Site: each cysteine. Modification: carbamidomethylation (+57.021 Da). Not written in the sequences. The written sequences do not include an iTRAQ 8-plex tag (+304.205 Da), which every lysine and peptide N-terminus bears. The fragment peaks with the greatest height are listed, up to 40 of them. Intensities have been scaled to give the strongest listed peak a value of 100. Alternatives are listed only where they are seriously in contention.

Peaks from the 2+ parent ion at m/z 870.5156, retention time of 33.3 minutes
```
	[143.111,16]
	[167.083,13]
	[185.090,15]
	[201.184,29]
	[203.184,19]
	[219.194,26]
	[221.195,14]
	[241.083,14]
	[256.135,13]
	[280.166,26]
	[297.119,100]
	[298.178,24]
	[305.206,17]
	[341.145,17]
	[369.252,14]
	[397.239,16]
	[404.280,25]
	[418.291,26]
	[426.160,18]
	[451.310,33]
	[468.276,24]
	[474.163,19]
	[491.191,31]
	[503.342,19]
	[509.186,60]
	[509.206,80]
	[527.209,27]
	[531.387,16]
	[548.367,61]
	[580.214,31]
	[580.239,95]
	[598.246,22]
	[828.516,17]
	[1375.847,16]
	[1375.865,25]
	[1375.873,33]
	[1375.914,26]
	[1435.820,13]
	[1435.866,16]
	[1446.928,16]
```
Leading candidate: LLSNDEVTIK
Probability correct: 0.90
Runners-up: none in contention
Mods: only the fixed ones
Elemental formula: C63[13C]14H134N18[15N]2O24
Error: -7.1 ppm
Explained intensity: 7%
Backbone bonds with an ion: 3 of 9
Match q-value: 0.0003
Organism: Felis catus
Precursor neutral mass: 1739.017 Da
Order not shown by the fragments: S3-I9
Assignments:
b1	418.291
y1	451.310
b2	531.387

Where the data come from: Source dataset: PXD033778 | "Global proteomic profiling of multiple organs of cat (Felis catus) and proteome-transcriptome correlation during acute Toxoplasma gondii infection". The sample comes from Felis catus. Sample details: time: 7 days post-infection. Digested with trypsin. MS/MS acquired on TripleTOF 5600.